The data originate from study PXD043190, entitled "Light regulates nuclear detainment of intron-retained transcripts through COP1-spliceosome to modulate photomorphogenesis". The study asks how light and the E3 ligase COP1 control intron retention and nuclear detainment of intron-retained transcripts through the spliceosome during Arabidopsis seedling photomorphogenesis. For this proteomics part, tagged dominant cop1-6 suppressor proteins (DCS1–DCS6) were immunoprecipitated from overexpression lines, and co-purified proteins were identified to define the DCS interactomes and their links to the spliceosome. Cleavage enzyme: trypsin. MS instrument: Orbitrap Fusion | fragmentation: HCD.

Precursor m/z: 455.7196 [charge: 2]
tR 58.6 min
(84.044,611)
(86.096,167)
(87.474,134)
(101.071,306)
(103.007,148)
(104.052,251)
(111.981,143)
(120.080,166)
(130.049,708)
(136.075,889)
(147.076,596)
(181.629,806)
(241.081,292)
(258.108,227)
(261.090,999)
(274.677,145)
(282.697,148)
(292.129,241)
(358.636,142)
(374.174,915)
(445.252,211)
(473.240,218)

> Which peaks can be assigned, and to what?
147.076	y1 +Q
261.090	b2 +ME
374.174	b3 +L
473.240	b4 +V
130.049	y1-NH3
258.108	y2-NH3
292.129	internal YQ
84.044	immonium E-H2O
86.096	immonium L/I
101.071	immonium Q
104.052	immonium M
136.075	immonium Y

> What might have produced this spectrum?
1) MELVYQQ	0.95

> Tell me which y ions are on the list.
y1.

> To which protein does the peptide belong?
Pentatricopeptide repeat-containing protein At1g02150 (At1g02150, Q8LPS6), residues 258 to 264 (shared; other genes: 2).